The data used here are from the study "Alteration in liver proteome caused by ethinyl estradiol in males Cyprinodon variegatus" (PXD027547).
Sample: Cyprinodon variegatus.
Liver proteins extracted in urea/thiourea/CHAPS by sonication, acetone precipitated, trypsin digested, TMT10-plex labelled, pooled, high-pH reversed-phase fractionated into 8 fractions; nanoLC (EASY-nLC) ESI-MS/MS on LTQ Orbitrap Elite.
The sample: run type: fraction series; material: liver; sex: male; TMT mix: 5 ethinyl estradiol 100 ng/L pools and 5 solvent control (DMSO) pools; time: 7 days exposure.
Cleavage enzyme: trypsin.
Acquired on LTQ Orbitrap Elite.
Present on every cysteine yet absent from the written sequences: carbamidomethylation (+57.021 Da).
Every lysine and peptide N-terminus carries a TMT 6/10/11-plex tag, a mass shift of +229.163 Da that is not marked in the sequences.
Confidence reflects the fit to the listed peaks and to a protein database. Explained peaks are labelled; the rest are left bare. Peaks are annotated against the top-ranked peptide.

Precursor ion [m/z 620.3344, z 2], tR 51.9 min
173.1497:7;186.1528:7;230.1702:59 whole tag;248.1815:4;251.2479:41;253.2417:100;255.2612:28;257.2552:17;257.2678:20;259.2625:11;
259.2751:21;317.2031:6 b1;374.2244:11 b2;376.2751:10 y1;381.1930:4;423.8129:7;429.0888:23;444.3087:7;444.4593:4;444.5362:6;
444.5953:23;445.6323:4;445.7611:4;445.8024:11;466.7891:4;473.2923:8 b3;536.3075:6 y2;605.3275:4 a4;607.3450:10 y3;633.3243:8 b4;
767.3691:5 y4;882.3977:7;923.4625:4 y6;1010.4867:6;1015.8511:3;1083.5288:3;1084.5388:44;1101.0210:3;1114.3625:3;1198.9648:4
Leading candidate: SGVCACK (prob. 90%)
Mods: only the fixed ones
Monoisotopic mass: 1238.6517 Da
Precursor error: +2.0 ppm
Intensity explained: 23%
Bond coverage: 6 of 6
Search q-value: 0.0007
From protein: Insulin-like growth factor binding protein 7 (A0A3Q2GBK8)
Precursor neutral mass: 1238.654 Da